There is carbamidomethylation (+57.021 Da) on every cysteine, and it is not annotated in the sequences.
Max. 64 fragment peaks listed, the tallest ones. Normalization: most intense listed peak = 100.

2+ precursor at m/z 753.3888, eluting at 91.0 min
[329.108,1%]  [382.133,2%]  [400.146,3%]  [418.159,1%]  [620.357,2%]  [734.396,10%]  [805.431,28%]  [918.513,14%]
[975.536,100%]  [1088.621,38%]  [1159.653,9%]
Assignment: DGSSALGLANFNAIR
Certainty: near certain
Also possible: nothing close
Chemical formula: C64H104N20O22
Theoretical neutral mass: 1504.7634 Da
Mass error: -0.2 ppm
Intensity explained: 99%
Bond coverage: 7 of 14
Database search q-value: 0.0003
Measured neutral mass: 1504.763 Da
Order taken from the database: D1-S4, F11-R15
Annotation: b(4)-H2O (329.108), b(5)-H2O (400.146), b(5) (418.159), y(5) (620.357), y(6) (734.396), y(7) (805.431), y(8) (918.513), y(9) (975.536), y(10) (1088.621), y(11) (1159.653)

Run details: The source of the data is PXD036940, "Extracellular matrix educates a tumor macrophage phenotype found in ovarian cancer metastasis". Derived from Homo sapiens. The sample: clinical group: ovarian cancer metastasis; extract: ECM enrichment, urea solubilization, trypsin digest. The peptides come from proteins digested with trypsin. Mass spectrometer: Q Exactive.